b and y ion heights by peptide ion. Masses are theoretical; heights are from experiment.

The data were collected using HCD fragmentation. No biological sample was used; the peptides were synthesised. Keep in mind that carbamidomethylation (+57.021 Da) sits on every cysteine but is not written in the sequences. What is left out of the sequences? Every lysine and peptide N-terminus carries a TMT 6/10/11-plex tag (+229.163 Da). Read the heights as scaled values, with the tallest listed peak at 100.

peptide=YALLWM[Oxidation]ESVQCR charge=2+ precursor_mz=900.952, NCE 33
175.1190: 22 [y1]
335.1496: 10 [y2]
393.2336: 58 [b1]
463.2082: 9 [y3]
464.2707: 68 [b2]
562.2766: 4 [y4]
577.3547: 87 [b3]
649.3086: 36 [y5]
690.4388: 100 [b4]
778.3512: 15 [y6]
876.5181: 34 [b5]
925.3866: 10 [y7]
1023.5535: 4 [b6]
1111.4659: 17 [y8]
1152.5961: 5 [b7]
1224.5500: 8 [y9]
1239.6282: 4 [b8]
1338.6965: 4 [b9]
1408.6711: 8 [y11]

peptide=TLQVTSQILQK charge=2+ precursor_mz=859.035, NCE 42
331.2179: 88 [b1]
376.2757: 61 [y1]
444.3019: 61 [b2]
504.3343: 39 [y2]
572.3605: 100 [b3]
573.3582: 16 [y8(2+)]
617.4184: 37 [y3]
671.4290: 31 [b4]
730.5024: 12 [y4]
772.4766: 18 [b5]
858.5610: 7 [y5]
859.5087: 17 [b6]
945.5930: 7 [y6]
987.5672: 20 [b7]
1046.6407: 9 [y7]
1100.6512: 9 [b8]
1145.7091: 5 [y8]
1213.7354: 3 [b9]
1273.7677: 2 [y9]

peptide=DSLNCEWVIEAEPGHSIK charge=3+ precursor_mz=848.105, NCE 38
345.1971: 15 [b1]
357.2290: 21 [y4(2+)]
376.2757: 74 [y1]
385.7397: 8 [y5(2+)]
432.2292: 5 [b2]
434.2661: 33 [y6(2+)]
489.3598: 33 [y2]
534.3060: 3 [y8(2+)]
545.3132: 18 [b3]
576.3918: 72 [y3]
659.3562: 26 [b4]
713.4507: 15 [y4]
770.4722: 18 [y5]
819.3868: 18 [b5]
867.5250: 79 [y6]
948.4294: 100 [b6]
996.5676: 8 [y7]
1067.6046: 5 [y8]
1134.5087: 36 [b7]
1196.6472: 5 [y9]
1233.5771: 21 [b8]
1346.6613: 8 [b9]
1475.7039: 5 [b10]